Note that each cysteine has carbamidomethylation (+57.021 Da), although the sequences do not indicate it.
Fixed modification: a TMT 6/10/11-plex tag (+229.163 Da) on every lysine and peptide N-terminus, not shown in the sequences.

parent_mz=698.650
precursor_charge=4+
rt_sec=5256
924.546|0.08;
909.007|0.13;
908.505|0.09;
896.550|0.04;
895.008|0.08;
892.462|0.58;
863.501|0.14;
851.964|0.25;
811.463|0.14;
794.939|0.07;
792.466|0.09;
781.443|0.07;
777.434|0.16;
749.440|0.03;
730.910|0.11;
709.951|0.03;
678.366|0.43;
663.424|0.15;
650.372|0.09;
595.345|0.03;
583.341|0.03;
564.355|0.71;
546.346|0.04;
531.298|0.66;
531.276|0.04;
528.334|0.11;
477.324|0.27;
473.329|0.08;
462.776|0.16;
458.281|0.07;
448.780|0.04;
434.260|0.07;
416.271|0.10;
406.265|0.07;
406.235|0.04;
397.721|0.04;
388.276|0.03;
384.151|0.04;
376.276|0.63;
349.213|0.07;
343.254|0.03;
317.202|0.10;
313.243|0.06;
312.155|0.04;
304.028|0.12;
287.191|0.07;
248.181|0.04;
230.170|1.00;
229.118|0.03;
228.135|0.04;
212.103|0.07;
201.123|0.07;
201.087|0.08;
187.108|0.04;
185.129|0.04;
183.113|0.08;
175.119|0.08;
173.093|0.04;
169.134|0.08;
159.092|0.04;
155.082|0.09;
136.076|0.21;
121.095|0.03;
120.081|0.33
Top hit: SVDFVDPNKQNLIAEVSTK
Certainty: 0.99
Not ruled out: none found
Calculated mass: 2790.5736 Da | Explained intensity: 77% | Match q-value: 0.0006 | Organism: Mus musculus | Residues the ladder does not order: P7-K9
Fragment assignments:
120.081  immonium F
173.093  internal-AE-CO
185.129  internal-IA
187.108  internal-VS
201.087  internal-AE
201.123  internal-EV-CO
212.103  internal-PN
228.135  internal-NL
229.118  internal-EV
230.170  cleaved tag
312.155  internal-VDP
317.202  b1
376.276  y1
388.276  a2
416.271  b2
477.324  y2
531.298  b3
546.346  y3-H2O
564.355  y3
650.372  a4
663.424  y4
678.366  b4
730.910  b9^2
749.440  a5
777.434  b5
792.466  y5
794.939  b10^2
811.463  internal-PNKQN
851.964  b11^2
863.501  y6
892.462  b6
908.505  b12^2
909.007  b12^2 M+1
924.546  internal-PNKQNL

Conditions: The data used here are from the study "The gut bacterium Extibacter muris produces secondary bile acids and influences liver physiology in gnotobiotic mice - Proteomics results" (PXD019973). Organism of origin: Mus musculus. Sample conditions: material: liver. The protein sample was treated with trypsin for digestion. The peptides were measured on Q Exactive HF.